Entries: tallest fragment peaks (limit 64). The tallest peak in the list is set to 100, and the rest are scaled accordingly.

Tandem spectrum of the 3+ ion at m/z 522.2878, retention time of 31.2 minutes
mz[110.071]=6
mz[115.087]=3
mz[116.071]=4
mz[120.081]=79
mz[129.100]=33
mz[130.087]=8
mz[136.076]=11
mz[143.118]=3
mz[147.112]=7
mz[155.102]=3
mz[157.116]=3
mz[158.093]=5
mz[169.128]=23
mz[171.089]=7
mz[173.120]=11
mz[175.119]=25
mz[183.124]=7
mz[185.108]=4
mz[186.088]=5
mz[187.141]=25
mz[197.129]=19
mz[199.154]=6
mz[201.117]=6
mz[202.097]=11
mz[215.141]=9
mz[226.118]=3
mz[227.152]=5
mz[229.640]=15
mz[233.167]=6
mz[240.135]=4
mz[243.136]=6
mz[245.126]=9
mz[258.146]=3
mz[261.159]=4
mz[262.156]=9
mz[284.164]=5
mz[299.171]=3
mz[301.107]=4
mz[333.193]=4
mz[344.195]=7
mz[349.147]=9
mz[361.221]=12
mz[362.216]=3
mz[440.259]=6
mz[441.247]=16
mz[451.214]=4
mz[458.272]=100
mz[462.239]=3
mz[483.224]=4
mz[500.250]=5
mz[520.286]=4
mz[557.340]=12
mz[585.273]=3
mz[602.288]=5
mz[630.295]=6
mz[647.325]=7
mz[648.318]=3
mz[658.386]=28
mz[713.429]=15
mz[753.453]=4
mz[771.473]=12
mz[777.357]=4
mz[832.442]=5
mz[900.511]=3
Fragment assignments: y4+ at 458.27 | imm F at 120.08 | y6+ at 658.39 | y1+ at 175.12 | internal VP at 197.13 | y4-NH3+ at 441.25 | y4++ at 229.64 | y7+ at 771.47 | y3+ at 361.22 | y5+ at 557.34 | y2-NH3+ at 245.13 | internal LT at 215.14 | y2+ at 262.16 | y3-NH3+ at 344.20 | b6+ at 647.33 | y4-H2O+ at 440.26 | b6-NH3+ at 630.30 | internal FL-CO at 233.17 | y1-NH3+ at 158.09 | b5+ at 500.25 | internal GQ at 186.09 | b7-NH3+ at 777.36 | internal FL at 261.16 | b5-NH3+ at 483.22 | y7-H2O+ at 753.45 | a2+ at 143.12 | b3+ at 299.17
Likeliest peptide: IGQSNFFLTVPVSR
Estimated probability: 99%
Modifications: none; Chemical formula: C72H113N19O20; Precursor mass error: +0.4 ppm; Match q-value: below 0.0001; Residues whose order the peaks leave open: I1-Q3, S4-N5

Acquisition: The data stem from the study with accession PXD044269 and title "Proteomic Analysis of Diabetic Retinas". Sample from Mus musculus. Sample conditions: strain: C57BL/6J; material: retina; extract: global proteome (no glycan enrichment). Protease used: trypsin. The peptides were measured on LTQ Orbitrap Velos.